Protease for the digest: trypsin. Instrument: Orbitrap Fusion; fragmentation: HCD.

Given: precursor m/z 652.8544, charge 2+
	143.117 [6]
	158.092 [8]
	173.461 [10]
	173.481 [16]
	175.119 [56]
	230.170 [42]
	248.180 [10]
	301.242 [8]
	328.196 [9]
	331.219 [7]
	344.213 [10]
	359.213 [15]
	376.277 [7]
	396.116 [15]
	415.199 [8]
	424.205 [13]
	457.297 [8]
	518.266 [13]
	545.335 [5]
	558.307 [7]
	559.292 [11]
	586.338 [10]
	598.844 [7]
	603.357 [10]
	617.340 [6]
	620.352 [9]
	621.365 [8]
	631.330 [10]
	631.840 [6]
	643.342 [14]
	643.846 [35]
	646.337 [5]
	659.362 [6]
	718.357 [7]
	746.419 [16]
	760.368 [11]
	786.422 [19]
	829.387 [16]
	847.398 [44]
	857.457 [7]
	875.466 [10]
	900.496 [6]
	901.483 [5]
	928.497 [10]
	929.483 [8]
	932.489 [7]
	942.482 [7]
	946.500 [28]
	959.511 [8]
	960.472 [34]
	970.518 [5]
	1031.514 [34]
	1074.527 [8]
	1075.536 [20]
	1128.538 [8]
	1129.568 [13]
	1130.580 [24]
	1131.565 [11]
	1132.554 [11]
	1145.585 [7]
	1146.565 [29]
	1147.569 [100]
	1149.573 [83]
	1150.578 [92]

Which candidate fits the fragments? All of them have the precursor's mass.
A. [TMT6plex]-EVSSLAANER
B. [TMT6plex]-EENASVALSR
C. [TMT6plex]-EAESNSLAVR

C

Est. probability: 99%
Annotation:
ion	m/z
y1-17	158.092
y1	175.119
tag ion	230.170
y3-17	328.196
a1	331.219
b1	359.213
y5	545.335
b3	559.292
p-18^2+	643.846
b4	646.337
y7	746.419
b5	760.368
b6-18	829.387
b6	847.398
y8-18	857.457
y8	875.466
y9-18	928.497
y9-17	929.483
a7	932.489
b7-18	942.482
y9	946.500
b7	960.472
b8	1031.514
b9	1130.580